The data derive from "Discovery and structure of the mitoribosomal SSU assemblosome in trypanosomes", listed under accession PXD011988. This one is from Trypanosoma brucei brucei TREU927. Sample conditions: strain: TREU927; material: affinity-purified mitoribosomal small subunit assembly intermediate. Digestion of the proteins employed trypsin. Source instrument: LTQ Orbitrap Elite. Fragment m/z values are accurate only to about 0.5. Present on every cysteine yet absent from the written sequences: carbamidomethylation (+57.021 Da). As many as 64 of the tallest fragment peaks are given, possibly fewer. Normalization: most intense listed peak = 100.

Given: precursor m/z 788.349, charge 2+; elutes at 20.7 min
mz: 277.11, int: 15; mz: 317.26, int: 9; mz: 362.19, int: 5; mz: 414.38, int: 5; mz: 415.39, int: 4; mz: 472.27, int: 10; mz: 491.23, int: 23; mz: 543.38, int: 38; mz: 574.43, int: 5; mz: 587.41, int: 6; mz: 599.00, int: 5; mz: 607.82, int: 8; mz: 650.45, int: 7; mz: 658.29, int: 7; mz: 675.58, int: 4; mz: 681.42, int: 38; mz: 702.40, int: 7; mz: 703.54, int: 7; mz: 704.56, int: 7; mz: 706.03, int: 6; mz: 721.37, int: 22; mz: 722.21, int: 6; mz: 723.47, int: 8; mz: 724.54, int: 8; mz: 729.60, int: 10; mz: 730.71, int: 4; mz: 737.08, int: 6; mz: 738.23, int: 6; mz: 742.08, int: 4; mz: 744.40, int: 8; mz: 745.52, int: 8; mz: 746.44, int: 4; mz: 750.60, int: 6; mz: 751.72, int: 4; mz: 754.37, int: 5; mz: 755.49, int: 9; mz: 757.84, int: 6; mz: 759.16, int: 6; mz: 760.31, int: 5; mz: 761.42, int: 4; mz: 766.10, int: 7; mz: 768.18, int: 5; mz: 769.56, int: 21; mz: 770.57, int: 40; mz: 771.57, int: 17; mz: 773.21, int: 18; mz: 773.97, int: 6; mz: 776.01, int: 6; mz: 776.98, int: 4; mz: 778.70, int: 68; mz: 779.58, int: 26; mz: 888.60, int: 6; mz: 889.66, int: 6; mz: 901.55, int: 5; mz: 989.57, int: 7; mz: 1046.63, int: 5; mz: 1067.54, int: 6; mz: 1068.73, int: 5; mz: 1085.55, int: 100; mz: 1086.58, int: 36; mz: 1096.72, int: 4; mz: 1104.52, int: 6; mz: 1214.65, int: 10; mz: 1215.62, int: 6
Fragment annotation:
y5	472.27
y6	587.41
y7	658.29
y11	1085.55
y11 2+	543.38
y12	1214.65
y12 2+	607.82
y13 2+	681.42
b3	362.19
b4	491.23
b9	989.57
b10	1104.52
y11-H2O	1067.54
y11-H2O isotope	1068.73
y11 isotope	1086.58
y12 isotope	1215.62
Candidate sequences:
#1 DVFEPSDQADGPGNK [0.99]
Modifications: none | Theoretical neutral mass: 1574.6849 Da | Bonds covered: 6 of 14 | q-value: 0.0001 | Neutral mass: 1574.683 Da | Stretches of unproven order: D1-V2, P5-Q8, G11-K15